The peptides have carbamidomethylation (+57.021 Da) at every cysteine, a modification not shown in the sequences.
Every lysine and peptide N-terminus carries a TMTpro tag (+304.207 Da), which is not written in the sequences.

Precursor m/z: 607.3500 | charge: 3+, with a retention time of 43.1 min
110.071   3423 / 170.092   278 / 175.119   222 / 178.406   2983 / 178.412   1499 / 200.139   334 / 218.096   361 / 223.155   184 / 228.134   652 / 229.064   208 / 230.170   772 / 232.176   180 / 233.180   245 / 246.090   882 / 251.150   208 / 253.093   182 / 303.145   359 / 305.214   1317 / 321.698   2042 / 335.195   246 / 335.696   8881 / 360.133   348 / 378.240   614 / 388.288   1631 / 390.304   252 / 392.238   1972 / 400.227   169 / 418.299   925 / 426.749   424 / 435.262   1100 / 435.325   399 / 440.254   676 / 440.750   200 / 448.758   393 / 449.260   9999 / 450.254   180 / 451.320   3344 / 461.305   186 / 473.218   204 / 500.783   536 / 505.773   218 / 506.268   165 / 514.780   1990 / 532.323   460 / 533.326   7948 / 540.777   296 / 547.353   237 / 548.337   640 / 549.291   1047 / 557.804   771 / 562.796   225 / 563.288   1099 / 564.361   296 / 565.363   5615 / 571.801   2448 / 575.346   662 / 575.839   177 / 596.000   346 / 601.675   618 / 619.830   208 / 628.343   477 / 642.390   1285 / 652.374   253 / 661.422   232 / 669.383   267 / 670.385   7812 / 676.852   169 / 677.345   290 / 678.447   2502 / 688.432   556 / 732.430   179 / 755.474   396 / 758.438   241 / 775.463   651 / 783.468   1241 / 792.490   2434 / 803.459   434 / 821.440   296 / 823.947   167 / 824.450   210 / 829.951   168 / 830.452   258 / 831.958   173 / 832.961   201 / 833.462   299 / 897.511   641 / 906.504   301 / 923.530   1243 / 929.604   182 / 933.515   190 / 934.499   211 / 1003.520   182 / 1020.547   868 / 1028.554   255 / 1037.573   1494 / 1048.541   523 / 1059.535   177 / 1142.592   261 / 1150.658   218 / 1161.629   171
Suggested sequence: LDHINMNLNK (confident)
Calculated mass: 1819.0271 Da
Share of listed intensity explained: 77%
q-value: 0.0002
Protein match: Erbin (ERBIN, Q96RT1)
Taxon: Homo sapiens
Observed mass: 1819.028 Da
Stretches of unproven order: none
Explained peaks: 110.07 immonium H; 200.14 internal IN-CO; 218.10 internal NM-CO; 223.16 internal HI-CO; 228.13 internal IN; 246.09 internal NM; 251.15 internal HI; 253.09 internal DH; 305.21 tag ion; 335.70 b3^2; 360.13 internal NMN; 390.30 a1; 392.24 b4^2; 418.30 b1; 440.25 b5-H2O^2; 440.75 b5-NH3^2; 449.26 b5^2; 451.32 y1; 473.22 internal INMN; 505.77 b6-H2O^2; 506.27 b6-NH3^2; 514.78 b6^2; 533.33 b2; 547.35 y2-H2O; 548.34 y2-NH3; 562.80 b7-H2O^2; 563.29 b7-NH3^2; 565.36 y2; 571.80 b7^2; 601.68 precursor-NH3^3; 619.83 b8-NH3^2; 628.34 b8^2; 642.39 a3; 652.37 b3-H2O; 661.42 y3-NH3; 670.39 b3; 676.85 b9-NH3^2; 678.45 y3; 755.47 a4; 775.46 y4-NH3; 783.47 b4; 792.49 y4; 897.51 b5; 906.50 y5-NH3; 923.53 y5; 1020.55 y6-NH3; 1028.55 b6; 1037.57 y6; 1142.59 b7; 1150.66 y7

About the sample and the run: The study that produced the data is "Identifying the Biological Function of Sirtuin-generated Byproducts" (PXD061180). Origin (species): Homo sapiens. The sample: strain: HCT116; material: cell lysate; extract: soluble fraction after 48-58 °C heat gradient; multiplexed treatments: water control, O-acetyl-ADP-ribose, ADP-ribose, nicotinamide, NAD, AMP (1 mM each). Digestion of the proteins employed trypsin. Instrument: Orbitrap Fusion Lumos, HCD.